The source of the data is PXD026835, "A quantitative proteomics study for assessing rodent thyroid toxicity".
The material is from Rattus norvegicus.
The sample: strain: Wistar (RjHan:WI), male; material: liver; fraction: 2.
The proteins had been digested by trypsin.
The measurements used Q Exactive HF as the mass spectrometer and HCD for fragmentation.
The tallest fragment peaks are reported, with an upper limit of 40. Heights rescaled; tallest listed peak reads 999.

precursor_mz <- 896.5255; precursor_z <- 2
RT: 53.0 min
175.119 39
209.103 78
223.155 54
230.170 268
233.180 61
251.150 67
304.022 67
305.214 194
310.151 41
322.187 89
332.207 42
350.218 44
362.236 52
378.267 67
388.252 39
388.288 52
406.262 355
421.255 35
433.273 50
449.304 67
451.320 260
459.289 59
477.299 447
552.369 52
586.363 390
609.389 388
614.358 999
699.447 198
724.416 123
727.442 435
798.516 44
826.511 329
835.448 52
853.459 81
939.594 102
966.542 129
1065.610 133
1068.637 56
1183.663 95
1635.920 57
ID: (tmtpro)-TAHIVLEDGTK(tmtpro) - 99%
Chemical formula: C67[13C]14H136N16[15N]4O24
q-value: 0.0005
Observed mass: 1791.036 Da
Residues the ladder does not order: none
Identified fragments: {"209.10": "int. AH", "223.16": "int. HI-CO", "251.15": "int. HI", "305.21": "cleaved tag", "322.19": "int. AHI", "350.22": "int. HIV", "378.27": "a1", "406.26": "b1", "421.26": "int. AHIV", "449.30": "a2", "451.32": "y1", "459.29": "b2-H2O", "477.30": "b2", "552.37": "y2", "586.36": "a3", "609.39": "y3", "614.36": "b3", "699.45": "a4", "724.42": "y4", "727.44": "b4", "798.52": "a5", "826.51": "b5", "835.45": "y5-H2O", "853.46": "y5", "939.59": "b6", "966.54": "y6", "1065.61": "y7", "1068.64": "b7", "1183.66": "b8"}